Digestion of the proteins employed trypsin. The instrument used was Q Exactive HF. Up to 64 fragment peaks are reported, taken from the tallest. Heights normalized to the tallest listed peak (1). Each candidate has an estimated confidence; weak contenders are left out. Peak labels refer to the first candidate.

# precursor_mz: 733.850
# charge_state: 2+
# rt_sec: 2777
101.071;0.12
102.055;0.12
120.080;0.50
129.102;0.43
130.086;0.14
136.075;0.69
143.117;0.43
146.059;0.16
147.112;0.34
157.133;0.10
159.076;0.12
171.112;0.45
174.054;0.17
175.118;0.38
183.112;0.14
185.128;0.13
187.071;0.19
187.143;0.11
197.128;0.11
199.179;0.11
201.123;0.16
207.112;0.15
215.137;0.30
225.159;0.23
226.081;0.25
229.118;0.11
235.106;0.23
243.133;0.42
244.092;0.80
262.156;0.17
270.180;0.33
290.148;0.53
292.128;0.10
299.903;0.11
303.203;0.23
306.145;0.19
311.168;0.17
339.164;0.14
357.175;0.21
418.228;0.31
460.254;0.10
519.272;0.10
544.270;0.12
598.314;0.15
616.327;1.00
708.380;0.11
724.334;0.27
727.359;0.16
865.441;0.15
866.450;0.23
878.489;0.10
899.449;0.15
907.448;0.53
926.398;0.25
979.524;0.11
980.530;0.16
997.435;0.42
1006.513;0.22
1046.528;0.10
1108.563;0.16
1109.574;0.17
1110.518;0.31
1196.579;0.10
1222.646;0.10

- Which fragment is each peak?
  - y1 +R, 175.12
- y5, 724.33
- y7 +SD, 926.40
- y8 +A, 997.44
- y9 +L, 1110.52
- b2 +EN, 244.09
- b3 +I, 357.18
- b2-H2O, 226.08
- b3-H2O, 339.16
- a1, 102.06
- immonium Y, 136.08

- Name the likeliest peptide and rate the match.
  ENILASDWYAER
Confidence: 0.99
Runners-up: none

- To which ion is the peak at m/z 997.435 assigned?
  The m/z 997.435 peak is y8, meaning the last 8 residues (ASDWYAER), charge 1+.

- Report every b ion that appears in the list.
  b2 and b3.